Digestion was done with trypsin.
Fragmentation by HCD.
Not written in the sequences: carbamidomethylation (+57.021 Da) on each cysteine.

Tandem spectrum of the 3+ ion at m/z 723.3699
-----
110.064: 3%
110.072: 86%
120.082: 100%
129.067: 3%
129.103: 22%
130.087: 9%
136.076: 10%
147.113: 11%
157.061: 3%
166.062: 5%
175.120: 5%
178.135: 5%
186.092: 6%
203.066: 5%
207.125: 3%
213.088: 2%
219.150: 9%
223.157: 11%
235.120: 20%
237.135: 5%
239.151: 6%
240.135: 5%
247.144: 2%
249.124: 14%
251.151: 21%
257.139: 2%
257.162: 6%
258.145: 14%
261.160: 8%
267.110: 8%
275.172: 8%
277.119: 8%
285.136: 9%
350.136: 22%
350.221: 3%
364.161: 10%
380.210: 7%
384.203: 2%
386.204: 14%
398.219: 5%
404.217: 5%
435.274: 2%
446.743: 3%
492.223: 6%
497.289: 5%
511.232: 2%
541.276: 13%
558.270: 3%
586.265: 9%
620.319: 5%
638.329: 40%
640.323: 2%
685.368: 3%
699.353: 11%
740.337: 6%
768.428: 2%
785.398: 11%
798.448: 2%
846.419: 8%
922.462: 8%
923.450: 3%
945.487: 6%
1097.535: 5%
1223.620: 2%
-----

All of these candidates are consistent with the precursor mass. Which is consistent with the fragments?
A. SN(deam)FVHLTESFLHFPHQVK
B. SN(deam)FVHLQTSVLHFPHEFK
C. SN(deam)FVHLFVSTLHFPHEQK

Best fit: C
Matched b and y ions by option: 6 for A, 5 for B and 14 for C.

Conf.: 0.99
Peak annotations:
147.113,y1 +K
275.172,y2 +Q
404.217,y3 +E
541.276,y4 +H
638.329,y5 +P
785.398,y6 +F
922.462,y7 +H
1223.620,y10 +STL
203.066,b2 +SN(deam)
350.136,b3 +F
586.265,b5 +VH
699.353,b6 +L
846.419,b7 +F
945.487,b8 +V
129.103,y1-H2O
130.087,y1-NH3
257.162,y2-H2O
258.145,y2-NH3
386.204,y3-H2O
620.319,y5-H2O
558.270,a5
207.125,internal PH-CO
219.150,internal FV-CO
223.157,internal HL-CO
235.120,internal PH
237.135,internal VH
247.144,internal FV
251.151,internal HL
257.139,internal HF-CO
261.160,internal LF
267.110,internal HE
285.136,internal HF
350.221,internal VHL
364.161,internal PHE
384.203,internal FVH
398.219,internal HLF
492.223,internal PHEQ
497.289,internal FVHL
511.232,internal FPHE
110.072,immonium H
120.082,immonium F